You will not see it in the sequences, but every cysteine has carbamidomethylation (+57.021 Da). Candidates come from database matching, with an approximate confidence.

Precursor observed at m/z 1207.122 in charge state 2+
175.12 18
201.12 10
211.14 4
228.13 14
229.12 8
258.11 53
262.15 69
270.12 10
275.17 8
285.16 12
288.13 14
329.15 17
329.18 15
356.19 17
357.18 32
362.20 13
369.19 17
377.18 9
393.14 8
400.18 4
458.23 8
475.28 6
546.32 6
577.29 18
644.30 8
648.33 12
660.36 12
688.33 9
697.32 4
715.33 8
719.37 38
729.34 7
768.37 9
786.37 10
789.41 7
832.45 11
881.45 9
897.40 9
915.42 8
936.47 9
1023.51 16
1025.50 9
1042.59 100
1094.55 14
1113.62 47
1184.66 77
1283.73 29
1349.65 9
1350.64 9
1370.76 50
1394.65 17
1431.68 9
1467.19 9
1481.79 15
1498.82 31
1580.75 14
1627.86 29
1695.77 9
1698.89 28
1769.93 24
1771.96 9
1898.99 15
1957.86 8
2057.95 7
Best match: WTVQEAAEQSVAAPLIAASLDSR
Confidence in the match: confident
Alternatives: nothing close
PTMs: none
Calculated mass: 2412.2285 Da
Matched intensity: 74%
Cleavages seen: 17 of 22
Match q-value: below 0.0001
Organism: Phaeodactylum tricornutum
Neutral mass: 2412.229 Da
Annotation: y(1) at 175.12; int. TV at 201.12; int. PL at 211.14; int. VQ at 228.13; int. LD at 229.12; int. QE at 258.11; y(2) at 262.15; b(2)-18 at 270.12; b(2) at 288.13; int. TVQ at 329.18; int. VQE at 357.18; b(3)-18 at 369.19; y(3) at 377.18; int. QEAA at 400.18; int. TVQE at 458.23; y(5) at 577.29; b(5) at 644.30; y(6) at 648.33; b(6)-18 at 697.32; b(6) at 715.33; y(7) at 719.37; b(7)-18 at 768.37; b(7) at 786.37; y(8) at 832.45; b(8)-18 at 897.40; b(8) at 915.42; y(10) at 1042.59; y(11) at 1113.62; y(12) at 1184.66; y(13) at 1283.73; y(14) at 1370.76; y(15)-17 at 1481.79; y(15) at 1498.82; y(16) at 1627.86; y(17) at 1698.89; y(18) at 1769.93

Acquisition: Source organism: Phaeodactylum tricornutum. The sample: material: cells. The digest was prepared with trypsin. The mass spectrometer used for acquisition was Q Exactive Plus.